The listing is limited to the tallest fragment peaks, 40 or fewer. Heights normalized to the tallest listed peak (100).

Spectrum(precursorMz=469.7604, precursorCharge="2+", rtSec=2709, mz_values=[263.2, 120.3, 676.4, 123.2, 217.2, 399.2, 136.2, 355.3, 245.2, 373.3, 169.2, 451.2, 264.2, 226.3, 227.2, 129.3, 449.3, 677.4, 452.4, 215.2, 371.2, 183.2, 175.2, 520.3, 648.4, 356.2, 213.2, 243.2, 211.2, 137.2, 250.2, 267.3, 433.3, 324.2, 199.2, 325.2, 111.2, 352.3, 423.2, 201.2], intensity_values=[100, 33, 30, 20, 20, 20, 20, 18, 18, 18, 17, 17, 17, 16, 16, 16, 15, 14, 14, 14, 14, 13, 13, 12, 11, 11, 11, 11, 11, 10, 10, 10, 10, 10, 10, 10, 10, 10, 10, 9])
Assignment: KPFFGVPF
Match probability: 95%
PTMs: none
Formula: C50H67N9O9
Intensity explained: 39%
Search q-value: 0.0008
Species: Apis mellifera
Specificity: one end was not made by the enzyme
Order not shown by the fragments: K1-P2, G5-V6, P7-F8
Peak labels: 120.3 = immonium F | 226.3 = b2 | 245.2 = y2-H2O | 263.2 = y2 | 355.3 = b3-H2O | 373.3 = b3 | 520.3 = b4 | 676.4 = b6 | 677.4 = b6 iso1

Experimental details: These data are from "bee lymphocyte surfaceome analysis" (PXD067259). organism=Apis mellifera. The study maps the cell surface proteome (surfaceome) of honey bee hemocytes to catalogue proteins that mediate immune cell interactions. Hemocytes were shaved with trypsin to release surface peptides, which were analysed by shotgun proteomics alongside transcriptomics. Sample conditions: material: hemocytes; extract: cell-surface tryptic shaving peptides. For digestion, trypsin was used. Instrument: Orbitrap Exploris 240, HCD. Expect fragment mass errors of up to 0.5 m/z.